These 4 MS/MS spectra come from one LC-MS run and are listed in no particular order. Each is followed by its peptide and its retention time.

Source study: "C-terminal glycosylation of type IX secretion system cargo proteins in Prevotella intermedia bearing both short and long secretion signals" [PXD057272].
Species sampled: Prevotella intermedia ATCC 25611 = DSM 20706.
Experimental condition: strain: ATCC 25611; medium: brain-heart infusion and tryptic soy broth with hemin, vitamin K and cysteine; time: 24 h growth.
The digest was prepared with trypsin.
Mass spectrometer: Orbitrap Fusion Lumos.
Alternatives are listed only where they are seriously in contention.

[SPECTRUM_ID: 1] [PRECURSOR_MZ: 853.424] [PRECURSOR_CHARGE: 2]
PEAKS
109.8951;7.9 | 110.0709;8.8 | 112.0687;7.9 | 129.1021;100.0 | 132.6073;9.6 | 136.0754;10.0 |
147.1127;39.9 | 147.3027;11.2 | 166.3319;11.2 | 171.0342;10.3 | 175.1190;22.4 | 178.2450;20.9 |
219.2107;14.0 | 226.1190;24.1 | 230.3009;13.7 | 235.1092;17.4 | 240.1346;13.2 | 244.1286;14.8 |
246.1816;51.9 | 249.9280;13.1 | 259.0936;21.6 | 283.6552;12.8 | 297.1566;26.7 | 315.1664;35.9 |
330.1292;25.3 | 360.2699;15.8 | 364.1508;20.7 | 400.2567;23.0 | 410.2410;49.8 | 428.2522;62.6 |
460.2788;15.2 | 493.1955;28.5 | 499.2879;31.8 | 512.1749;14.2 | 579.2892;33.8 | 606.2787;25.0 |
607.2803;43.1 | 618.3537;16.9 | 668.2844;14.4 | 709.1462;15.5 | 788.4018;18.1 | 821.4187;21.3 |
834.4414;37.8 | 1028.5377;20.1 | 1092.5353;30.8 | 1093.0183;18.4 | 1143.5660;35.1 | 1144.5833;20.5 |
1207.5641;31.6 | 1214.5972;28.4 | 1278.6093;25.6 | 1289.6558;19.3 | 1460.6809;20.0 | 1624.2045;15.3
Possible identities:
  ADKLAN(+0.98)GSNQM(+15.99)VVDVK [90%]
  ADKLANGSN(+0.98)QM(+15.99)VVDVK [5%]
Marked peaks for the leading candidate: {"y1-H2O": 129.10, "y1": 147.11, "y2": 246.18, "b3-H2O": 297.16, "b3": 315.17, "a4": 400.26, "b4-H2O": 410.24, "b4": 428.25, "y4": 460.28, "b5": 499.29, "y7": 834.44, "y10-CH4SO": 1028.54, "y10": 1092.54, "y11-CH4SO": 1143.57, "y11": 1207.56, "y12-CH4SO": 1214.60, "y12": 1278.61, "b14": 1460.68}
Elution time: 26.1 minutes

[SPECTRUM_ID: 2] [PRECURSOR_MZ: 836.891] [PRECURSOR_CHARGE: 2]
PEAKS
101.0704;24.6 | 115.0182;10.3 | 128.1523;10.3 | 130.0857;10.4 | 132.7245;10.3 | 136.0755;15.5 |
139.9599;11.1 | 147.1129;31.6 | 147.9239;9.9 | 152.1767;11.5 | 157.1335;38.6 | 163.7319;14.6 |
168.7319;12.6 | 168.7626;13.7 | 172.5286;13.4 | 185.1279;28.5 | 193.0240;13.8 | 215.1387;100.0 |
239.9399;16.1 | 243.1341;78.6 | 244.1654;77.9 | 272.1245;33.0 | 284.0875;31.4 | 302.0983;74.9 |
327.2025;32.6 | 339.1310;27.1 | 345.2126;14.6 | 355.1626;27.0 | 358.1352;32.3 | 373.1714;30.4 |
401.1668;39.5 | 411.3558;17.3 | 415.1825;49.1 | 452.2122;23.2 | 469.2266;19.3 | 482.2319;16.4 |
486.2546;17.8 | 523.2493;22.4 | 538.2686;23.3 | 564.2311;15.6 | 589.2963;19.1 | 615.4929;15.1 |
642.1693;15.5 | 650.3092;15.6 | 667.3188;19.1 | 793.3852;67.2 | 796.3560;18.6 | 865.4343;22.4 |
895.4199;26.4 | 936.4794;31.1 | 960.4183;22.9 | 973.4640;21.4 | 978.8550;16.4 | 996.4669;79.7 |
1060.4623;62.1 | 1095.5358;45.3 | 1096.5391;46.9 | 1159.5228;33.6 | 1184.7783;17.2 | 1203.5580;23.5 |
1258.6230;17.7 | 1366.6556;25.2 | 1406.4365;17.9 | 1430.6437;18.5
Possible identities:
  IEGDVVTYEEFM(+15.99)PK [99%]
Marked peaks: {"y1-NH3": 130.09, "imm. Y": 136.08, "y1": 147.11, "a2": 215.14, "b2": 243.13, "y2": 244.17, "internal GDV": 272.12, "internal EGD-H2O": 284.09, "internal EGD": 302.10, "y3-CH4SO": 327.20, "internal EGDV": 401.17, "b4": 415.18, "y4": 538.27, "y5": 667.32, "y6": 796.36, "y7-CH4SO": 895.42, "y8-CH4SO": 996.47, "y8": 1060.46, "y9-CH4SO": 1095.54, "y9-CH4SO M+1": 1096.54, "y9": 1159.52, "y12-CH4SO": 1366.66, "y12": 1430.64}
Elution time: 40.3 minutes

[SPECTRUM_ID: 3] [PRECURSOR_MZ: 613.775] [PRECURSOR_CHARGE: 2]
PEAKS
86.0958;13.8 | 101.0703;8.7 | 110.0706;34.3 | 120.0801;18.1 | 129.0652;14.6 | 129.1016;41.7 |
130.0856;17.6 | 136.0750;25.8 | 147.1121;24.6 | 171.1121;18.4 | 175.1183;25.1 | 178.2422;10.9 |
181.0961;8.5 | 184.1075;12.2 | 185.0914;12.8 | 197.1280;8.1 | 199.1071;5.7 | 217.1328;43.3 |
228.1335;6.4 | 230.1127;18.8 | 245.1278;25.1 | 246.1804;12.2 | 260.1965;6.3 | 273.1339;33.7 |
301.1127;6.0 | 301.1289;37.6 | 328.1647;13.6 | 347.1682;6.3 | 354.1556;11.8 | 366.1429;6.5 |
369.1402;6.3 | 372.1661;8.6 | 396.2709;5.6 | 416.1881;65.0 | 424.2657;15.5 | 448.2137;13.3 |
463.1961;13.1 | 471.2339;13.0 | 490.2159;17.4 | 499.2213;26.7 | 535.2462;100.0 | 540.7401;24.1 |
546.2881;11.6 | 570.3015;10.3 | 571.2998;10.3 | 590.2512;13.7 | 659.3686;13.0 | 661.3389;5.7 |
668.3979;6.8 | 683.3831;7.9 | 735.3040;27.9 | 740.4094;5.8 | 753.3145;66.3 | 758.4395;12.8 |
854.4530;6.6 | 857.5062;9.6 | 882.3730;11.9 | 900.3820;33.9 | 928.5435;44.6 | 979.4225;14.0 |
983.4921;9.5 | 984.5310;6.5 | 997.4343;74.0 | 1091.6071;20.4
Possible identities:
  GATPFW(+31.99)STGDR [90%]
Marked peaks: {"a2": 101.07, "imm. F": 120.08, "b2": 129.07, "y1": 175.12, "b3": 230.11, "y3": 347.17, "y4": 448.21, "internal PFW(+31.99)": 463.20, "y8-H2O++": 490.22, "y8++": 499.22, "y5": 535.25, "y9-H2O++": 540.74, "y6-H2O": 735.30, "y6": 753.31, "y7-H2O": 882.37, "y7": 900.38, "y8-H2O": 979.42, "y8": 997.43}
Elution time: 28.5 minutes

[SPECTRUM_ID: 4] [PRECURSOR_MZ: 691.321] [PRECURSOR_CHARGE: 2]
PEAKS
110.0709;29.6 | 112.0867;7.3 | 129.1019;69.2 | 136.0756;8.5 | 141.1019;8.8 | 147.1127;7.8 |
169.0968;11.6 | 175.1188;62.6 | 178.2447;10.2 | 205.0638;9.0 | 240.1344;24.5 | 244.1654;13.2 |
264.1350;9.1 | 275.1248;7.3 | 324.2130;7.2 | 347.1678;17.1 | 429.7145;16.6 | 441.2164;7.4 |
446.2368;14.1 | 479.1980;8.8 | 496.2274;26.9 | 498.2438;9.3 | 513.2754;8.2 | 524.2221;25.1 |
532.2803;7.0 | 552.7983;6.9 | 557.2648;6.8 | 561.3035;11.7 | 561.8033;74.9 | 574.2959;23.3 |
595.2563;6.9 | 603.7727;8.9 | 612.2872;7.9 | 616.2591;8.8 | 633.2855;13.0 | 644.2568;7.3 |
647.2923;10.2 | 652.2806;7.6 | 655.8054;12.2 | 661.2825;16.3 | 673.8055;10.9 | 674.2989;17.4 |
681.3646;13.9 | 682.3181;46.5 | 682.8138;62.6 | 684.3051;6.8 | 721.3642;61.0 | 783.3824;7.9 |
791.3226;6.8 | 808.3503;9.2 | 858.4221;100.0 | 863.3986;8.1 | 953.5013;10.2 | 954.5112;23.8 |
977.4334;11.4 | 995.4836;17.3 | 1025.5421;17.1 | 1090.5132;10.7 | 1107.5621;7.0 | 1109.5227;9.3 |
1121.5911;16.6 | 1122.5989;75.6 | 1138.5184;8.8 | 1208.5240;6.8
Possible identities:
  ASNNHHFQVGDR [99%]
Marked peaks: {"imm. H": 110.07, "imm. R-NH3": 112.09, "y1": 175.12, "internal HH": 275.12, "y3": 347.17, "y7++": 429.71, "y4": 446.24, "a5": 496.23, "y8++": 498.24, "b5": 524.22, "y5-NH3": 557.26, "y5": 574.30, "b11-H2O++": 595.26, "y10-NH3++": 603.77, "y10++": 612.29, "a6": 633.29, "b6-NH3": 644.26, "y11-NH3++": 647.29, "y11++": 655.81, "b6": 661.28, "precursor-H2O++": 682.32, "precursor-NH3++": 682.81, "y6": 721.36, "b7-NH3": 791.32, "b7": 808.35, "y7": 858.42, "y8": 995.48, "y9": 1109.52}
Elution time: 18.2 minutes